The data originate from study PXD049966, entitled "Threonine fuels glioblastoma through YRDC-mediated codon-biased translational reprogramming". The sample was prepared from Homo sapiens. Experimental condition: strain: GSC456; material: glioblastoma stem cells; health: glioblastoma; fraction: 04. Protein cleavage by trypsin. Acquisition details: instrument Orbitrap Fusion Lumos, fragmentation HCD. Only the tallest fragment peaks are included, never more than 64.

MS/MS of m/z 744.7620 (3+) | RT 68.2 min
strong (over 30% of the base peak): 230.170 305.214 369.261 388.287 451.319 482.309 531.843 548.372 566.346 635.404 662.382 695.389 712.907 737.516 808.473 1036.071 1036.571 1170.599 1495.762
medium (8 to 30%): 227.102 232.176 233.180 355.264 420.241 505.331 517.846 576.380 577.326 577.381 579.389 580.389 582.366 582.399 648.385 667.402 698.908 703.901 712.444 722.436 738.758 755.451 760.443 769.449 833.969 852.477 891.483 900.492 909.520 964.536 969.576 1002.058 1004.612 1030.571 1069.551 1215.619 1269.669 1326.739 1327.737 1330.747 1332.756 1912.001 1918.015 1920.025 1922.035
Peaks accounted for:
451.32 → y1
566.35 → y2
695.39 → y3
808.47 → y4
909.52 → y5
1069.55 → y6
1170.60 → y7
1269.67 → y8
1495.76 → y10
737.52 → b1
369.26 → b1^2
482.31 → b3^2
531.84 → b4^2
582.37 → b5^2
662.38 → b6^2
712.91 → b7^2
769.45 → b8^2
833.97 → b9^2
891.48 → b10^2
703.90 → b7-18^2
760.44 → b8-18^2
738.76 → precursor-18^3
227.10 → internal-PE
305.21 → intact tag
Candidate: (+304.21)-K(+304.21)PEVTC(+57.02)TLEDK(+304.21)
How sure: 99%
Modifications: a TMTpro tag on the N-terminus, a TMTpro tag on K1, carbamidomethylation on C6 and a TMTpro tag on K11 | Chemical formula: C79[13C]21H169N17[15N]6O30S | Calculated monoisotopic mass: 2231.2653 Da | Explained intensity: 55% | Backbone bonds with an ion: 9 of 10 | Protein match: Transcription elongation factor A protein-like 4 (TCEAL4, Q96EI5) | Organism: Homo sapiens
Likely also present: (+304.21)-AGGSPAPGPETPAISPSK(+304.21), 3+, precursor 743.75. Ions: b4 577.33, y3 635.40, y4 722.44, y10 1330.75